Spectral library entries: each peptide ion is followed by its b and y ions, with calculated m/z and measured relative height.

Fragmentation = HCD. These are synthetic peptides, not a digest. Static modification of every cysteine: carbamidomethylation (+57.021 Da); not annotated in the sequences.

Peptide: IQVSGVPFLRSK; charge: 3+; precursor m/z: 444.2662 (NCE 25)
234.145 1 y2
242.150 46 b2
341.218 5 b3
374.229 85 y6²⁺
390.246 3 y3
423.763 2 y7²⁺
452.274 6 y8²⁺
485.272 8 b5
495.790 36 y9²⁺
503.330 10 y4
545.324 100 y10²⁺
584.340 6 b6
609.354 34 y11²⁺
650.398 11 y5
747.451 89 y6
903.541 4 y8
990.573 6 y9

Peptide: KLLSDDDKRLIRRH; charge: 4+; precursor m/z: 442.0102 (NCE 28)
156.077 3 y1
242.186 2 b2
326.886 100 y7³⁺
355.270 2 b3
365.228 13 y8³⁺
403.571 17 y9³⁺
433.254 4 b11³⁺
441.913 4 y10³⁺
470.924 17 y11³⁺
489.825 4 y7²⁺
508.618 83 y12³⁺
537.321 2 b13³⁺
546.313 68 y13³⁺
547.339 3 y8²⁺
557.329 2 b5
604.852 2 y9²⁺
672.356 2 b6
705.882 8 y11²⁺
762.424 2 y12²⁺
787.383 8 b7

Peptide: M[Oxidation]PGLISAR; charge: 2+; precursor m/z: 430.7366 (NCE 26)
175.119 7 y1
245.095 36 b2
246.156 5 y2
302.117 12 b3
333.188 77 y3
357.219 48 y7²⁺
415.201 14 b4
446.272 54 y4
528.285 5 b5
559.356 30 y5
616.378 100 y6
713.430 56 y7

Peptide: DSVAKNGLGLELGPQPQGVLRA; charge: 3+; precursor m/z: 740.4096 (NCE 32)
203.066 3 b2
246.156 4 y2
302.135 4 b3
359.240 6 y3
370.724 14 y7²⁺
373.172 4 b4
421.722 1 b9²⁺
458.309 1 y4
478.264 2 b10²⁺
483.280 11 y9²⁺
501.267 1 b5
511.791 6 y10²⁺
515.330 10 y5
542.785 3 b11²⁺
568.333 3 y11²⁺
615.310 2 b6
643.389 4 y6
672.331 2 b7
740.441 100 y7
785.415 4 b8
842.437 10 b9
868.500 5 y8
955.521 5 b10
965.553 31 y9
987.536 1 b20²⁺
1022.574 27 y10
1084.563 10 b11
1135.658 6 y11
1197.647 2 b12
1254.669 2 b13

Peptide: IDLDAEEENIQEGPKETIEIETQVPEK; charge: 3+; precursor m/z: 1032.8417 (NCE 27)
147.113 7 y1
229.118 74 b2
276.155 2 y2
342.202 17 b3
373.208 100 y3
457.229 35 b4
472.277 13 y4
528.266 13 b5
600.335 2 y5
657.309 15 b6
701.383 13 y6
786.352 9 b7
820.941 4 y14²⁺
830.425 22 y7
849.451 20 y15²⁺
913.973 11 y16²⁺
943.509 13 y8
978.002 17 y17²⁺
1012.987 2 b18²⁺
1029.437 7 b9
1072.552 17 y9
1091.566 26 y19²⁺
1134.050 2 b20²⁺
1142.521 9 b10
1156.087 33 y20²⁺
1185.636 7 y10
1220.608 48 y21²⁺
1249.095 2 b22²⁺
1285.129 41 y22²⁺
1313.124 4 b23²⁺
1320.648 33 y23²⁺
1378.161 28 y24²⁺
1399.622 2 b12
1415.726 2 y12
1434.703 11 y25²⁺
1456.644 2 b13
1492.217 9 y26²⁺
1697.896 4 y15
1826.938 2 y16

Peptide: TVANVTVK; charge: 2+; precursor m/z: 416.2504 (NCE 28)
147.113 7 y1
201.123 24 b2
246.181 5 y2
347.229 6 y3
365.727 2 y7²⁺
386.203 4 b4
446.297 2 y4
485.272 1 b5
560.340 8 y5
631.377 100 y6
730.446 6 y7

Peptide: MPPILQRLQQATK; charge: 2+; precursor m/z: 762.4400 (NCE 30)
147.113 16 y1
229.101 20 b2
248.160 19 y2
319.198 12 y3
326.153 11 b3
439.237 5 b4
447.256 5 y4
543.325 3 y9²⁺
552.321 4 b5
575.315 4 y5
603.345 7 b10²⁺
638.863 8 b11²⁺
648.393 38 y11²⁺
680.380 6 b6
688.399 20 y6
689.387 12 b12²⁺
696.920 100 y12²⁺
836.481 4 b7
844.500 6 y7
949.565 4 b8
972.559 10 y8
1077.624 9 b9
1085.643 12 y9
1198.727 10 y10
1205.682 6 b10
1276.719 9 b11
1295.779 66 y11
1377.767 3 b12

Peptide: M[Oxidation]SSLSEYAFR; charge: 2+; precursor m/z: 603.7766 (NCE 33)
175.119 16 y1
235.075 50 b2
322.107 12 b3
322.187 7 y2
393.224 12 y3
435.191 1 b4
556.288 33 y4
685.330 24 y5
772.362 100 y6
885.446 37 y7
972.479 43 y8
1059.510 19 y9

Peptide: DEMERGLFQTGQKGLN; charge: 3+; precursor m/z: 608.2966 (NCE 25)
133.061 62 y1
245.077 58 b2
246.145 3 y2
303.166 2 y3
308.674 2 y6²⁺
359.198 18 y7²⁺
359.645 2 b6²⁺
376.117 5 b3
416.187 6 b7²⁺
423.227 14 y8²⁺
431.261 12 y4
489.721 19 b8²⁺
496.762 12 y9²⁺
505.160 2 b4
553.750 20 b9²⁺
559.320 11 y5
604.274 24 b10²⁺
616.341 76 y6
632.785 2 b11²⁺
659.865 7 y12²⁺
661.261 4 b5
717.389 100 y7
718.282 5 b6
724.386 28 y13²⁺
789.372 17 b14²⁺
789.906 74 y14²⁺
831.367 68 b7
845.448 18 y8
845.914 47 b15²⁺
978.435 50 b8
992.516 4 y9
1106.494 14 b9
1207.541 2 b10

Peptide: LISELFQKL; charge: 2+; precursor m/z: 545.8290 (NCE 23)
132.102 2 y1
227.175 32 b2
260.197 6 y2
314.207 3 b3
388.255 2 y3
432.745 3 y7²⁺
443.250 5 b4
480.282 5 b8²⁺
489.287 2 y8²⁺
535.324 7 y4
556.334 4 b5
648.408 6 y5
703.403 2 b6
777.451 5 y6
831.461 5 b7
864.483 100 y7
959.556 3 b8
977.567 6 y8

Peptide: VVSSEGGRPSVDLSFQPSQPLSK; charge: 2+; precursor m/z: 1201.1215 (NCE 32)
147.113 2 y1
199.144 4 b2
234.145 26 y2
286.176 2 b3
347.229 4 y3
444.282 100 y4
572.340 3 y5
642.333 1 b13²⁺
659.372 2 y6
685.849 2 b14²⁺
756.425 53 y7
759.383 1 b15²⁺
772.395 13 b8
823.413 4 b16²⁺
869.448 1 b9
871.939 1 b17²⁺
884.484 3 y8
915.455 1 b18²⁺
950.500 4 y18²⁺
956.480 2 b10
979.484 1 b19²⁺
1031.552 2 y9
1055.548 4 b11
1058.537 2 y20²⁺
1102.053 3 y21²⁺
1118.584 3 y10
1170.575 26 b12
1231.668 8 y11
1283.659 7 b13
1346.695 2 y12
1370.691 5 b14
1517.759 11 b15
1629.848 4 y15
1645.818 35 b16
1829.903 4 b18
1957.961 13 b19

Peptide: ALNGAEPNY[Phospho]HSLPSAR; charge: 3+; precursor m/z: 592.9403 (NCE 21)
185.128 21 b2
299.171 7 b3
356.193 3 b4
427.230 3 b5
430.241 6 y4
556.273 3 b6
611.274 45 y10²⁺
630.357 2 y6
674.290 1 b12²⁺
675.796 20 y11²⁺
711.314 16 y12²⁺
739.825 50 y13²⁺
796.846 100 y14²⁺
853.388 1 y15²⁺
1221.541 2 y10

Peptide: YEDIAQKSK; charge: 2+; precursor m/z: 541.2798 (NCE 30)
147.113 7 y1
234.145 11 y2
293.113 54 b2
362.240 13 y3
395.227 15 y7²⁺
408.140 47 b3
459.748 14 y8²⁺
490.298 10 y4
521.224 6 b4
561.336 53 y5
674.420 21 y6
789.446 100 y7
918.489 25 y8
935.447 6 b8

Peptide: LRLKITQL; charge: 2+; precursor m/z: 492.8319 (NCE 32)
132.102 47 y1
260.160 29 y2
270.192 28 b2
312.731 6 b5²⁺
361.208 16 y3
363.255 17 b6²⁺
383.277 21 b3
427.285 38 b7²⁺
436.290 100 y7²⁺
511.371 65 b4
624.456 81 b5
715.471 5 y6
725.503 23 b6
871.572 13 y7